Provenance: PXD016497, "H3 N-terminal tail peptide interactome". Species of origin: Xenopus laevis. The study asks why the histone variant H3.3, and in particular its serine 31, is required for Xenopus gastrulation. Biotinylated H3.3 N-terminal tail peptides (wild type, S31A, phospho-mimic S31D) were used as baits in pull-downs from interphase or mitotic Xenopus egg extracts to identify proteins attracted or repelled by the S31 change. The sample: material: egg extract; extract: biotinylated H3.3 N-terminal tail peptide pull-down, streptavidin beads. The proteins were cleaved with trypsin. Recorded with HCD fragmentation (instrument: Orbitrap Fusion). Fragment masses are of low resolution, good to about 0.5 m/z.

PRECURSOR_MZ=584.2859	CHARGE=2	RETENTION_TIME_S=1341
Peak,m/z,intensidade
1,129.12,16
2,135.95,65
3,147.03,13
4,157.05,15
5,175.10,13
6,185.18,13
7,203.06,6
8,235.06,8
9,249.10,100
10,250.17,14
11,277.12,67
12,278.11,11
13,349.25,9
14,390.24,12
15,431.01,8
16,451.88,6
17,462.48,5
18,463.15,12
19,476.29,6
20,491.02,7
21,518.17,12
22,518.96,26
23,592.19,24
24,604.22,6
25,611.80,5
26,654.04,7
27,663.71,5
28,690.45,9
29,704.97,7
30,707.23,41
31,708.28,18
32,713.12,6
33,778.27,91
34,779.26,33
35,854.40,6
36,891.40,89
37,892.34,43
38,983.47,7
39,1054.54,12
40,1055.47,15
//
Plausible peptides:
* LYLADENSSR (secure, 99%)
Molecular formula: C49H78N14O19
Intensity explained: 77%
Observed mass: 1166.557 Da
Fragment annotation: a2 (249.10), y7 (778.27), y8 (891.40), b2 (277.12), immonium Y (135.95), y8 M+1 (892.34), y6 (707.23), y7 M+1 (779.26), y9-18^2 (518.96), y5 (592.19), y6 M+1 (708.28), y1-18 (157.05), y1 (175.10), b3 (390.24), y9 (1054.54), y4 (463.15), y3 (349.25)